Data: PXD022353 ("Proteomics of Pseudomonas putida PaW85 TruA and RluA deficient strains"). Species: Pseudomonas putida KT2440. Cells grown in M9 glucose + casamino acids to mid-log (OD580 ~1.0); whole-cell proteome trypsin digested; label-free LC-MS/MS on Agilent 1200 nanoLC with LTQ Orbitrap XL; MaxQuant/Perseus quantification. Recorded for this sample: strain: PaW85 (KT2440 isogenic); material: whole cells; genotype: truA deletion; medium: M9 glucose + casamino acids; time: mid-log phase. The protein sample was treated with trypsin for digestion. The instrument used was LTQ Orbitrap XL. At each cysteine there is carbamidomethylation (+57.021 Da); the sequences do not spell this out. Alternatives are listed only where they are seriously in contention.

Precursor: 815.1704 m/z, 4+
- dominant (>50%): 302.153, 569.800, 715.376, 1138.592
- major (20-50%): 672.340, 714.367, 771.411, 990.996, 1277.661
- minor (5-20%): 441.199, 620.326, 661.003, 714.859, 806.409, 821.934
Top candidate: GMLLQAGAEHLGVPVDELSTTPGNVVHTTTGR
Confidence in the match: tentative, 60%
Observed mass: 3256.652 Da
Annotation:
- y6+, 672.34
- y7+, 771.41
- y11+, 1138.59
- y11++, 569.80
- y12++, 620.33
- y14++, 714.37
- y19++, 991.00
- y19+++, 661.00
- b3+, 302.15
- b13+, 1277.66
- PVDE internal, 441.20